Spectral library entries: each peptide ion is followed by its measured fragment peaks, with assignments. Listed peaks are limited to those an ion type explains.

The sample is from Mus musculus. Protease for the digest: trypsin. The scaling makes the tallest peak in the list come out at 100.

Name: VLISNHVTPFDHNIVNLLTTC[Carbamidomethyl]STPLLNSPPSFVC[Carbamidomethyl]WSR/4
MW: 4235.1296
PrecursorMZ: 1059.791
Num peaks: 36
120.081 16 imm. F
133.043 9 imm. C(cam)
175.119 11 y1
183.149 22 PL-CO internal
211.144 31 PL internal
213.160 9 b2
228.134 9 NI internal
262.151 8 y2
324.228 9 PLL internal
438.272 14 PLLN internal
448.228 9 y3
525.305 17 PLLNS internal
568.270 67 y9^2
608.259 21 y4
707.321 11 y5
737.874 20 b13^2
763.444 12 b7
794.416 15 b14^2
830.419 13 y14^2
843.941 13 b15^2
854.410 10 y6
864.497 17 b8
900.970 25 b16^2
941.434 9 y7
957.517 49 b17^2
1014.057 21 b18^2
1014.558 42 b18^2+i
1038.488 45 y8
1055.574 13 b19-H2O^2
1064.580 11 b19^2
1135.534 100 y9
1222.570 31 y10
1280.159 14 b23-H2O^2
1336.609 40 y11
1449.708 12 y12
1659.809 13 y14
Conf.: 0.99

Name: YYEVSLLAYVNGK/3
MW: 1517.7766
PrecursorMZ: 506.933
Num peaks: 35
129.102 19 y1-H2O
130.087 6 y1-NH3
136.076 100 imm. Y
147.113 13 y1
157.133 7 LA-CO internal
185.128 5 LA internal
186.124 4 y2-H2O
201.123 11 SL internal
204.134 22 y2
207.113 15 AY-CO internal
211.108 4 EV-H2O internal
214.119 5 VN internal
229.118 4 EV internal
235.107 16 AY internal
235.144 11 YV-CO internal
263.138 6 YV internal
265.120 5 YE-CO internal
271.142 4 VNG internal
293.113 27 YE internal
299.139 30 a2
301.151 19 y3-NH3
318.177 52 y3
327.134 17 b2
334.177 5 AYV internal
392.182 9 YEV internal
400.218 10 y4-NH3
417.246 40 y4
456.175 19 b3
563.277 5 y5-NH3
580.308 56 y5
624.268 8 b5-H2O
634.315 5 y6-NH3
651.347 62 y6
737.352 4 b6-H2O
764.425 11 y7
Conf.: 0.99

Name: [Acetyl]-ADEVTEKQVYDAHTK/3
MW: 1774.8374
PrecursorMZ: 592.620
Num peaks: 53
101.071 11 imm. Q
102.055 28 imm. E
110.072 38 imm. H
114.055 60 b1
129.102 79 y1-H2O
130.087 7 y1-NH3
136.076 41 imm. Y
147.113 13 y1
173.128 7 VT-CO internal
183.112 10 VT-H2O internal
201.123 15 VT internal
203.103 9 TE-CO internal
209.104 12 AH internal
217.082 24 DE-CO internal
229.082 55 b2
231.097 10 TE internal
239.113 7 HT internal
240.134 20 EK-H2O internal
245.077 100 DE internal
248.160 25 y2
258.144 8 EK internal
324.130 7 DAH internal
330.129 7 a3
344.145 7 DEV internal
358.124 48 b3
359.194 12 TEK internal
367.209 9 y3-H2O
385.219 18 y3
438.245 12 y4-H2O
456.256 39 y4
457.192 16 b4
540.228 9 b5-H2O
545.289 21 y9^2
558.240 8 b5
571.283 39 y5
651.329 12 y11-H2O^2
651.819 11 y11-NH3^2
660.333 40 y11^2
669.269 10 b6-H2O
700.860 8 y12-H2O^2
701.357 12 y12-NH3^2
709.866 31 y12^2
716.339 14 y6-H2O
734.346 71 y6
765.383 9 y13-H2O^2
774.386 10 y13^2
815.399 11 y7-H2O
823.391 11 y14-NH3^2
831.901 19 y14^2
832.404 29 y14^2+i
833.414 38 y7
961.479 19 y8
1089.563 12 y9
Conf.: 0.99

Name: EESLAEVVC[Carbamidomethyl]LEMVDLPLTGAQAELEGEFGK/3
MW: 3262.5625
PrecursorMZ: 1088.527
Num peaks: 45
104.053 12 imm. M
120.081 14 imm. F
129.102 13 y1-H2O
147.113 12 y1
183.149 35 LP-CO internal
201.122 9 SL internal
204.134 27 y2
211.144 27 LP internal
259.092 13 b2
274.121 11 C[Carbamidomethyl]L internal
294.181 9 PLT-H2O internal
312.191 22 PLT internal
328.112 12 b3-H2O
351.202 32 y3
403.164 21 C[Carbamidomethyl]LE internal
441.195 18 b4-H2O
502.233 12 VC[Carbamidomethyl]LE internal
512.234 20 b5-H2O
530.244 12 b5
534.206 10 C[Carbamidomethyl]LEM internal
537.266 42 y5
568.307 15 PLTGAQ internal
641.278 16 b6-H2O
659.288 24 b6
666.309 21 y6
740.349 23 b7-H2O
758.356 30 b7
764.885 17 y15-H2O^2
773.887 54 y15^2
779.392 26 y7
839.413 13 b8-H2O
857.426 23 b8
908.433 23 y8
979.469 49 y9
1017.457 11 b9
1090.497 12 y10-NH3
1107.537 17 y10
1130.530 10 b10
1178.563 23 y11
1235.590 67 y12
1259.589 23 b11
1336.637 42 y13
1449.721 12 y14
1546.778 100 y15
1774.894 9 y17
Conf.: 0.99